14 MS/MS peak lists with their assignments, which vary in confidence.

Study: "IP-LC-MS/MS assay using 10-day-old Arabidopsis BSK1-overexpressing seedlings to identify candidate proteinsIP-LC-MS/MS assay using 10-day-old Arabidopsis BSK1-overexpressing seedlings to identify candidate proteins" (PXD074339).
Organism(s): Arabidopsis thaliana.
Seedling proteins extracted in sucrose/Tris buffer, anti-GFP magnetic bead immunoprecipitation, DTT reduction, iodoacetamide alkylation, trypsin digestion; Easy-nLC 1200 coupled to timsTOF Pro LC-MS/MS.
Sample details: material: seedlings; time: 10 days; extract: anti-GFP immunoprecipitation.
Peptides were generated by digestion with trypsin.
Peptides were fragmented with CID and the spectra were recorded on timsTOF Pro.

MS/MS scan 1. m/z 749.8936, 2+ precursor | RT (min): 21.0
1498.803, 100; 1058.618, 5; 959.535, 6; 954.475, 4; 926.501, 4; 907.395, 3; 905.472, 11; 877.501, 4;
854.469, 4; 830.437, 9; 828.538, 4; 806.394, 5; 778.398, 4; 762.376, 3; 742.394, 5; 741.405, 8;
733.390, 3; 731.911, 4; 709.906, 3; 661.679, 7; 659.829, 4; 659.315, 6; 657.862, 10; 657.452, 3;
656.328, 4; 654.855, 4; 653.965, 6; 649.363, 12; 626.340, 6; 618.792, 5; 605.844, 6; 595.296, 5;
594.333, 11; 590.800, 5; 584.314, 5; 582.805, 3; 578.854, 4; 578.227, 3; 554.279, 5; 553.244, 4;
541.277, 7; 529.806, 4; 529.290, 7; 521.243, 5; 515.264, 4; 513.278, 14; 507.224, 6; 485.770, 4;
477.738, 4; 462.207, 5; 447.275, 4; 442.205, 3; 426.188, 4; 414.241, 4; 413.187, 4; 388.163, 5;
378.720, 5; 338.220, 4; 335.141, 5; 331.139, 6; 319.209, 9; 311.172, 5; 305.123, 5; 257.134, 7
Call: GQQQVQHVFQTAK
Match probability: 30%
Ion assignments: 594.33 y5, 830.44 y7, 529.29 y9 2+, 442.21 b4, 541.28 b5, 806.39 b7, 905.47 b8, 590.80 b10 2+, 584.31 y10-H2O 2+, 513.28 a5, 778.40 a7

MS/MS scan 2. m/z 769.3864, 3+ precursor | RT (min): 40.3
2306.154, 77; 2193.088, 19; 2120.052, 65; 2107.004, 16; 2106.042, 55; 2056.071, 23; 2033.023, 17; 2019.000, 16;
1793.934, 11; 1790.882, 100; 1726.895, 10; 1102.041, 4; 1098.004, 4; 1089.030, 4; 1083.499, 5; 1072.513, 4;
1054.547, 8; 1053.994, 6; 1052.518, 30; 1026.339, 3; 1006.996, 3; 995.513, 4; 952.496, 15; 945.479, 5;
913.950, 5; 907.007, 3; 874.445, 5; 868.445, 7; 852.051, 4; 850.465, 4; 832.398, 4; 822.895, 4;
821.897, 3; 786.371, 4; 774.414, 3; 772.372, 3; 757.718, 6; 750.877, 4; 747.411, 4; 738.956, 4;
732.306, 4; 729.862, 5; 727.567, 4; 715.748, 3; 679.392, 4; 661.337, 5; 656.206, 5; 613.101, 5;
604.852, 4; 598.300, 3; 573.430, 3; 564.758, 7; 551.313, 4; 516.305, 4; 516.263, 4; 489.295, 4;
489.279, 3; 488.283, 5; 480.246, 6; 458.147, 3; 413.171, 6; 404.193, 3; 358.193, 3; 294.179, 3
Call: none found

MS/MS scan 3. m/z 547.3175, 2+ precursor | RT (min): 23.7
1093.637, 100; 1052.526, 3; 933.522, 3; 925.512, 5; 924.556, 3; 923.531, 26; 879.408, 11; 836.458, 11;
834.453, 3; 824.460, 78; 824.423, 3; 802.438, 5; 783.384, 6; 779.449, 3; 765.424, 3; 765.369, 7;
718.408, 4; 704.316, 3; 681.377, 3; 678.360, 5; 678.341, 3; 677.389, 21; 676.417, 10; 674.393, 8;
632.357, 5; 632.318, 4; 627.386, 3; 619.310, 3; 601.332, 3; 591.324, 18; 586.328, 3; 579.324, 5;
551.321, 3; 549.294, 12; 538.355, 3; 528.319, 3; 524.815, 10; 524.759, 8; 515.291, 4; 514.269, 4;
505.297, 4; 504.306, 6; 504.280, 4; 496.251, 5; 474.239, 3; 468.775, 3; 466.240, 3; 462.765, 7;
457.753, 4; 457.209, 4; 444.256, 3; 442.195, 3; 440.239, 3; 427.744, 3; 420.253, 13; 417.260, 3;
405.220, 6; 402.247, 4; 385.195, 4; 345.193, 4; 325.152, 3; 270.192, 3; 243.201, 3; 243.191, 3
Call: no reliable match

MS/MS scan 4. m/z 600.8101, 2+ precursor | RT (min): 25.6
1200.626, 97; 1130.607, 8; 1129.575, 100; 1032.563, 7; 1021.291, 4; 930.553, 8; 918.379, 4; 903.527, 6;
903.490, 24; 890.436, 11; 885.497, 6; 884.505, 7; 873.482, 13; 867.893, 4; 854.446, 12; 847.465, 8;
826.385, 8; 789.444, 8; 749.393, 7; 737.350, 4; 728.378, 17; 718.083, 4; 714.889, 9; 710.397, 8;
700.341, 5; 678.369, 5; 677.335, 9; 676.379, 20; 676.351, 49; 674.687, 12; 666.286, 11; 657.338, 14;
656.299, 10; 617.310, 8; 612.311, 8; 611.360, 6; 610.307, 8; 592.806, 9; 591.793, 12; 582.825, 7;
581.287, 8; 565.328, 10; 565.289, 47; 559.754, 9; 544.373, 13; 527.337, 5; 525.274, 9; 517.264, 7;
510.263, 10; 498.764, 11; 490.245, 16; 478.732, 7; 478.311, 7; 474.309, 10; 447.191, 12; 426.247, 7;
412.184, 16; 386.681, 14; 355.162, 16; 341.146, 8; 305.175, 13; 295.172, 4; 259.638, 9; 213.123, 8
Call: APEGGISDVVEK
Match probability: 99%
Residues whose order the peaks leave open: P2-E3, D8-V9, V10-K12
Ion assignments: 676.35 y6, 789.44 y7, 903.49 y9, 1129.58 y11, 565.29 y11 2+, 355.16 b4, 412.18 b5, 525.27 b6, 612.31 b7, 826.39 b9, 591.79 prec-H2O 2+, 341.15 int(PEGG)

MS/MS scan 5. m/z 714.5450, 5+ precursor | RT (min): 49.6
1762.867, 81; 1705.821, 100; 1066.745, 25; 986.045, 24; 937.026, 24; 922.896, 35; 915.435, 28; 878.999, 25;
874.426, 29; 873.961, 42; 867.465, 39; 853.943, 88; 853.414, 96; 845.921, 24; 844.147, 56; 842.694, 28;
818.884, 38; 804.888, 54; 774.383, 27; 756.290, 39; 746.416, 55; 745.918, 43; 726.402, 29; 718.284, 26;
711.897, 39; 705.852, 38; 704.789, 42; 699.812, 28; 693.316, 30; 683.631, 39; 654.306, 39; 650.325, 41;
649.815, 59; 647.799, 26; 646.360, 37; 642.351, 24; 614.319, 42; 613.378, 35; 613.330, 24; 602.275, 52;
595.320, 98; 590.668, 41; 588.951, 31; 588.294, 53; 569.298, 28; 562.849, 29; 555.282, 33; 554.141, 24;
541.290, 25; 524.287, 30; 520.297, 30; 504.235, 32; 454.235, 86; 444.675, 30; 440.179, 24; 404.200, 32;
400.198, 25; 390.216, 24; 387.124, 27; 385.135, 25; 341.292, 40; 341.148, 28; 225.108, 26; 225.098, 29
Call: SHC(cam)IAEVEK(cam)DAIPENLPPLTADFAEDKDVC(cam)K
Match probability: 15%
Other possibilities: SHC(cam)IAE(cam)VEKDAIPENLPPLTADFAEDKDVC(cam)K (confidence 5%); SHC(cam)IAEVE(cam)KDAIPENLPPLTADFAEDKDVC(cam)K (confidence 5%); SHC(cam)IAEVEKD(cam)AIPENLPPLTADFAEDKDVC(cam)K (confidence 5%)
Ion assignments under the best match: 699.81 y12 2+, 804.89 y14 2+, 1705.82 y15, 853.41 y15 2+, 225.10 b2, 385.14 b3, 818.88 b14 2+, 654.31 b17 3+

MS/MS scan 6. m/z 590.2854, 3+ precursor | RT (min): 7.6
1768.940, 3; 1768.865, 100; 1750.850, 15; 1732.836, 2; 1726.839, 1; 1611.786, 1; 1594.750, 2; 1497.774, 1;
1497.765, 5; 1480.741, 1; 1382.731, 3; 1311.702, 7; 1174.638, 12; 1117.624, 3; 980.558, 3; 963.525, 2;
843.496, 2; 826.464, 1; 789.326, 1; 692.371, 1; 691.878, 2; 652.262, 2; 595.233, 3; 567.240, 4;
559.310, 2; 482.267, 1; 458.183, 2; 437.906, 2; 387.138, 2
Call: C(pyrocam)KDAHGHHAQEALRR
Match probability: 75%
Ion assignments: 843.50 y7, 980.56 y8, 1117.62 y9, 559.31 y9 2+, 1174.64 y10, 1311.70 y11, 1382.73 y12, 691.88 y12 2+, 1497.77 y13, 387.14 b3, 458.18 b4, 595.23 b5, 652.26 b6, 789.33 b7, 1594.75 b14, 826.46 y7-NH3, 963.53 y8-NH3, 482.27 y8-NH3 2+, 1480.74 y13-NH3, 567.24 a5, 1768.87 prec

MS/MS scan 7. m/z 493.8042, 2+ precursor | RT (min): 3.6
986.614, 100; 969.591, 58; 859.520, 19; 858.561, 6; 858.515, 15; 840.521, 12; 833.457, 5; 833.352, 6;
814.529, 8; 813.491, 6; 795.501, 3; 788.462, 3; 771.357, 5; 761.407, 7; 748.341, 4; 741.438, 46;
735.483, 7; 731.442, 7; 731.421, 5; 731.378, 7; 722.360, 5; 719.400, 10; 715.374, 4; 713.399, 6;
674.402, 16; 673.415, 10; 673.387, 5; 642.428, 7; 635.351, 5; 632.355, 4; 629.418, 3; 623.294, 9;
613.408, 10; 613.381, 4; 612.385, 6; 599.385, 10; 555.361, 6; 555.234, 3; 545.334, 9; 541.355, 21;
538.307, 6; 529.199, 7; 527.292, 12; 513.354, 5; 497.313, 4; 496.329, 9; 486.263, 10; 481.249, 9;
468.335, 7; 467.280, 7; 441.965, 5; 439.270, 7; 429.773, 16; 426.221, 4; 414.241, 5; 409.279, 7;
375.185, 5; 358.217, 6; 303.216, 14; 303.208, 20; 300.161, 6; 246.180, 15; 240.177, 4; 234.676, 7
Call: KK(cam)GAVAEVK
Match probability: 70%
Ion assignments: 246.18 y2, 545.33 y5, 673.39 y7, 858.52 y8, 541.36 b5, 612.39 b6, 741.44 b7, 513.35 a5, 986.61 prec

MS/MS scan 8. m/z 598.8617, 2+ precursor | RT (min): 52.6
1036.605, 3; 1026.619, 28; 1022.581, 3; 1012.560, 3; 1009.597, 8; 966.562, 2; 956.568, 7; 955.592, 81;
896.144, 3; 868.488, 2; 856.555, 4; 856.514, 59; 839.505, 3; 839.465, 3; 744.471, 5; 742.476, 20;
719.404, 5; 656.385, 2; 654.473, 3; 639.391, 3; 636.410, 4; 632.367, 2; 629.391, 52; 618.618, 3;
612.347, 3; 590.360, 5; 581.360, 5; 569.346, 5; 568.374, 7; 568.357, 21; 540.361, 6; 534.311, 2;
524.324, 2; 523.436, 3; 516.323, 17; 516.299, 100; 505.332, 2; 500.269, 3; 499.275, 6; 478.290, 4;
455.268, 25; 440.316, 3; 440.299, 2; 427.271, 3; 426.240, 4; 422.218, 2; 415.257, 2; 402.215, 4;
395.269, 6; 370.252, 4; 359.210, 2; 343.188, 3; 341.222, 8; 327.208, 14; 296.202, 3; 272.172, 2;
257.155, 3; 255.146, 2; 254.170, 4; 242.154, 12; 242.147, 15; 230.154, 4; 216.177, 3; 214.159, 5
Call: (cam)-LAVNLIPFPR
Match probability: 90%
Residues whose order the peaks leave open: P7-F8, P9-R10
Ion assignments: 272.17 y2, 516.30 y4, 629.39 y5, 742.48 y6, 856.51 y7, 955.59 y8, 478.29 y8 2+, 1026.62 y9, 242.15 b2, 341.22 b3, 455.27 b4, 568.36 b5, 255.15 y2-NH3, 402.22 y3-NH3, 499.28 y4-NH3, 612.35 y5-NH3, 1009.60 y9-NH3, 214.16 a2, 427.27 a4, 590.36 prec-NH3 2+, 327.21 int(VNL)

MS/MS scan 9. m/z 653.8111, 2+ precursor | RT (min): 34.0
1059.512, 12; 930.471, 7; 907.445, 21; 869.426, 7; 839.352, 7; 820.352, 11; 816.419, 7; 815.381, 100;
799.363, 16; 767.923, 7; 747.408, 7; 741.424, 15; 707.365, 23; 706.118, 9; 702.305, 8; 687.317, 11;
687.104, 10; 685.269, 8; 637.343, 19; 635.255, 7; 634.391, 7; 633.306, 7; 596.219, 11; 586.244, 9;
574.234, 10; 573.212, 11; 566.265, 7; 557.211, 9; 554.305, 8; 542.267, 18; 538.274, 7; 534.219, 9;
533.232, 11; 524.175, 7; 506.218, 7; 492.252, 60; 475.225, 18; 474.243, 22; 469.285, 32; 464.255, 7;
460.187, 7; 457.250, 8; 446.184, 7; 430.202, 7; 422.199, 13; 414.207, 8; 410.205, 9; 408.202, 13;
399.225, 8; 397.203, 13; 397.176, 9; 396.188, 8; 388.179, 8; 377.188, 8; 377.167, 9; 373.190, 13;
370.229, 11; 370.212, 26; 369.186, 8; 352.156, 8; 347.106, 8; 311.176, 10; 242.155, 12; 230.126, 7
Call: IQQVGEC(cam)PFQT
Match probability: 99%
Residues whose order the peaks leave open: I1-Q2, G5-C7, P8-F9, Q10-T11
Ion assignments: 492.25 y4, 242.16 b2, 370.21 b3, 469.29 b4, 815.38 b7, 1059.51 b9, 377.19 y3-H2O, 474.24 y4-H2O, 475.23 y4-NH3, 635.26 y5-NH3, 820.35 y7-H2O, 637.34 b6-H2O, 347.11 int(GEC(cam)), 373.19 int(PFQ), 414.21 int(QVGE)

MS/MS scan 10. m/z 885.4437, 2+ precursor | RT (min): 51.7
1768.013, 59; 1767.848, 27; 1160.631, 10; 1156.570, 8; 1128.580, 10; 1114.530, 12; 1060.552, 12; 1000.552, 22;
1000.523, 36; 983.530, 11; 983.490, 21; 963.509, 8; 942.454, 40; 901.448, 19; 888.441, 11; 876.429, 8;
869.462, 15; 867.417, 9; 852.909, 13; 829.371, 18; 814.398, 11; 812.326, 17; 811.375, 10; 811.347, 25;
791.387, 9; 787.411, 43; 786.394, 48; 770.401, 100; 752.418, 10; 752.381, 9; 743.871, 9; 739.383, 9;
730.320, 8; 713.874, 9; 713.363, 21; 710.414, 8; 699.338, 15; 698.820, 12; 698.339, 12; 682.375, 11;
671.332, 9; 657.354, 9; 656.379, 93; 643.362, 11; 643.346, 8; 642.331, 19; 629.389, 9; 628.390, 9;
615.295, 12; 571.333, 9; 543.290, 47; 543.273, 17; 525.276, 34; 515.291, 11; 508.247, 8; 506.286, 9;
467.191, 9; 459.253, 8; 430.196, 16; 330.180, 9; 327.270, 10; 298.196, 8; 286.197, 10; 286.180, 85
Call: NVTDLIMNVGAGGGGGAPVA
Match probability: 90%
Residues whose order the peaks leave open: N1-D4, G12-A17, P18-A20
Ion assignments: 286.18 y3, 642.33 y9, 713.36 y10, 869.46 y12, 983.49 y13, 1114.53 y14, 430.20 b4, 543.27 b5, 787.41 b7, 901.45 b8, 1000.52 b9, 1128.58 b11, 525.28 b5-H2O, 876.43 prec-H2O 2+

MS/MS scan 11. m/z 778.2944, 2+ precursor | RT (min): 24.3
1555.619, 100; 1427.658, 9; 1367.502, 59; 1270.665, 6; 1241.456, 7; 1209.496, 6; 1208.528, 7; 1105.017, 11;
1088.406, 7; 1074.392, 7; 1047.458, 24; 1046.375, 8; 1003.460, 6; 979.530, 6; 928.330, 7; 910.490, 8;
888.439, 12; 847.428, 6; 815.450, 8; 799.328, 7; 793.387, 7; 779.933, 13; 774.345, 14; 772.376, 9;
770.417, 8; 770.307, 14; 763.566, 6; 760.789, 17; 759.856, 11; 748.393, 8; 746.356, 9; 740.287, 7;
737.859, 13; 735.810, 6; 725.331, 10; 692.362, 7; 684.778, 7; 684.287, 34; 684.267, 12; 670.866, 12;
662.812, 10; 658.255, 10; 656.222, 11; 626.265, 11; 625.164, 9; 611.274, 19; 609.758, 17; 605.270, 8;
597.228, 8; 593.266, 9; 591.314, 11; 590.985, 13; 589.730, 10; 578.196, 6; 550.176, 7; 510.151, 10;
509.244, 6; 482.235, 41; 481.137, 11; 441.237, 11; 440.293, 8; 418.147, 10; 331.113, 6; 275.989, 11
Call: STC(cam)C(cam)C(cam)LYEYN(deam)GK
Match probability: 70%
Ion assignments: 482.24 y4, 611.27 y5, 774.35 y6, 1047.46 y8, 1367.50 y10, 684.27 y10 2+, 1074.39 b8, 593.27 y5-H2O, 331.11 b3-H2O

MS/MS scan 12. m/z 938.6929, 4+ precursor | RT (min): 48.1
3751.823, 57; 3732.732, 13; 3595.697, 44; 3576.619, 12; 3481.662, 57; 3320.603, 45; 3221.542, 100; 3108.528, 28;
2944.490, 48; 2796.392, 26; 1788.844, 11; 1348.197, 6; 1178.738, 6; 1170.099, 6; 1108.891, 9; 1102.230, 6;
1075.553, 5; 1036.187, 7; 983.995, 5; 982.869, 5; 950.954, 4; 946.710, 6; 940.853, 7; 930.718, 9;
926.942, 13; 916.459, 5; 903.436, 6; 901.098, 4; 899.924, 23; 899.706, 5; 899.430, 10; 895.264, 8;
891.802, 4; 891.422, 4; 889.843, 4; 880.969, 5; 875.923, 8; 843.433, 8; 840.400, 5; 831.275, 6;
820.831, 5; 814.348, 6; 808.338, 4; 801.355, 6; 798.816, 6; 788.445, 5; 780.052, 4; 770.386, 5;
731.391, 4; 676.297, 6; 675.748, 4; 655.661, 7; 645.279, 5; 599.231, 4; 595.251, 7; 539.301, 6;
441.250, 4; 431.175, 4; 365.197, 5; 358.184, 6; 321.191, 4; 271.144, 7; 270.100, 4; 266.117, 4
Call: GVNC(cam)VDYFTGGDKPYLITGSDDHTAKVWDYQTK as its M+1 isotope
Match probability: 90%
Residues whose order the peaks leave open: G1-V2, G10-K13, P14-L16, I17-T18, G19-V27, W28-K33
Ion assignments: 840.40 y6, 875.92 y15 2+, 655.66 y17 3+, 780.05 y20 3+, 1348.20 y24 2+, 2796.39 y25, 1036.19 y27 3+, 3221.54 y28, 3320.60 y29, 899.43 y31 4+, 271.14 b3, 431.18 b4, 645.28 b6, 808.34 b7, 3576.62 y31-H2O, 1788.84 y31-H2O 2+

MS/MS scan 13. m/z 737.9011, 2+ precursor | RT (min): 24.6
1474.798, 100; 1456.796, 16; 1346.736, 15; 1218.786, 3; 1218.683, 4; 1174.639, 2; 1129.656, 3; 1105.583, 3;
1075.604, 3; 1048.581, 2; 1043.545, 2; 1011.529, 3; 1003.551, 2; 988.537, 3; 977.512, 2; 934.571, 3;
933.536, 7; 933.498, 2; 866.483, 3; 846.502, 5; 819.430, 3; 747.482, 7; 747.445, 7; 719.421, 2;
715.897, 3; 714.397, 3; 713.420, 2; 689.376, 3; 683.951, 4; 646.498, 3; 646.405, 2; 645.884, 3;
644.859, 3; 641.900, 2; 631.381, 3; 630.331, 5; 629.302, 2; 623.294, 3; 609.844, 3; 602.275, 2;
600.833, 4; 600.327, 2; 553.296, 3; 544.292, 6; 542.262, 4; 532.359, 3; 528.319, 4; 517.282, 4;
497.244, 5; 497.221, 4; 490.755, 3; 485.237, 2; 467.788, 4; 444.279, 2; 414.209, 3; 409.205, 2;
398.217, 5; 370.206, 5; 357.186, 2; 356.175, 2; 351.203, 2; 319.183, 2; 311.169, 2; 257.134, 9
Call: (cam)-AGALGDSVTITREK
Match probability: 70%
Ion assignments: 646.41 y5, 747.45 y6, 846.50 y7, 933.54 y8, 1048.58 y9, 1105.58 y10, 553.30 y10 2+, 1218.68 y11, 609.84 y11 2+, 1346.74 y13, 370.21 b4, 542.26 b6, 629.30 b7, 1043.55 b11, 600.33 b12 2+, 544.29 y10-H2O 2+, 600.83 y11-H2O 2+, 1474.80 prec

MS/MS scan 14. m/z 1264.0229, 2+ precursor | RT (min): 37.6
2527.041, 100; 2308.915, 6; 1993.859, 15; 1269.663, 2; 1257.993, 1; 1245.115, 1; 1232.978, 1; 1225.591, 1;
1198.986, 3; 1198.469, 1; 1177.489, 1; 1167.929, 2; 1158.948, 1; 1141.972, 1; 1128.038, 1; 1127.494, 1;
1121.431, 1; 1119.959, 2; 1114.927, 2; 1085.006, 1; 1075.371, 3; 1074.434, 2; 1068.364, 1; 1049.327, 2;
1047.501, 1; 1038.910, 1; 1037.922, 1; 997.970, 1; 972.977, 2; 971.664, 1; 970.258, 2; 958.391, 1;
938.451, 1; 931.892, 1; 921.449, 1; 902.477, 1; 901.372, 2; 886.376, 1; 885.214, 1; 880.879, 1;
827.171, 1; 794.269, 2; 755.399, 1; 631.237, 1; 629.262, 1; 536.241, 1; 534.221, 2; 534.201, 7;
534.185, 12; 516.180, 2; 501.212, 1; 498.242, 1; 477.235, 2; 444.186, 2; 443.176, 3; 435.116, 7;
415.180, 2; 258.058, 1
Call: C(cam)NC(cam)VPPGTYGNYDKC(cam)QC(cam)YASL
Match probability: 90%
Residues whose order the peaks leave open: C1-C3, P6-K14, C15-A19
Ion assignments: 901.37 y7, 1993.86 y17, 435.12 b3, 534.19 b4, 631.24 b5, 2308.92 b19, 1198.47 b20 2+, 258.06 b2-NH3, 516.18 b4-H2O, 2527.04 prec